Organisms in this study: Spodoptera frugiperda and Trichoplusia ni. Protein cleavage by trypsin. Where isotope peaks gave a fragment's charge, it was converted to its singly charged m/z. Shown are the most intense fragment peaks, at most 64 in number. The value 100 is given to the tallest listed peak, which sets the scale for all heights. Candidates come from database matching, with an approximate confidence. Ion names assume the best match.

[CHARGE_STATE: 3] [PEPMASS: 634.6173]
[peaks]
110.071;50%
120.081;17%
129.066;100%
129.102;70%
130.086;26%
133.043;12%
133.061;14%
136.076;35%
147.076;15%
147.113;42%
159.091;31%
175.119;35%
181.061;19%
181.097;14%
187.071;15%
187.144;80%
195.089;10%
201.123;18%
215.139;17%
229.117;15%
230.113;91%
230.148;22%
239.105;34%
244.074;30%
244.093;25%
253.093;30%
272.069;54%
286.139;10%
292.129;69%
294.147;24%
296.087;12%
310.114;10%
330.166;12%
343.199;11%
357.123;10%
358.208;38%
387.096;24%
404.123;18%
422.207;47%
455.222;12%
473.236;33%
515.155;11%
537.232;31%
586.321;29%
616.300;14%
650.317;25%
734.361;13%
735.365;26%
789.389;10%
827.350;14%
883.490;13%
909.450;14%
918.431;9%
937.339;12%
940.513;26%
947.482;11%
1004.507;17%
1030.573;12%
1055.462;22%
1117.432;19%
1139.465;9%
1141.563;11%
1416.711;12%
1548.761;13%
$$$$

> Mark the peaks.
y1 at 147.113; y2 at 294.147; y4 at 422.207; y5 at 537.232; y6 at 650.317; y9 at 947.482; y10 at 1004.507; y11 at 1141.563; y1-H2O at 129.102; y1-NH3 at 130.086; y2-CH4SO at 230.148; y4-CH4SO at 358.208; y5-CH4SO at 473.236; y6-CH4SO at 586.321; y9-CH4SO at 883.490; y10-CH4SO at 940.513; y15-CH4SO at 1548.761; b2-H2O at 272.069; b3-H2O at 387.096; b4-H2O at 515.155; b8-H2O at 937.339; int. DGA at 244.093; int. LDG at 286.139; int. DHG at 310.114; int. C[Carbamidomethyl]DQ at 404.123; immonium H at 110.071; immonium C(cam) at 133.043

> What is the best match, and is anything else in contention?
EC[Carbamidomethyl]DQIDHGPTVLDGAM[Oxidation]K 0.99

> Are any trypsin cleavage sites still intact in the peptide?
No site was missed.

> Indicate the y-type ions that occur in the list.
y1, y2, y4, y5, y6, y9, y10 and y11.

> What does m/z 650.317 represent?
The peak at m/z 650.317 is y6: the last 6 residues (LDGAMK), charge 1+.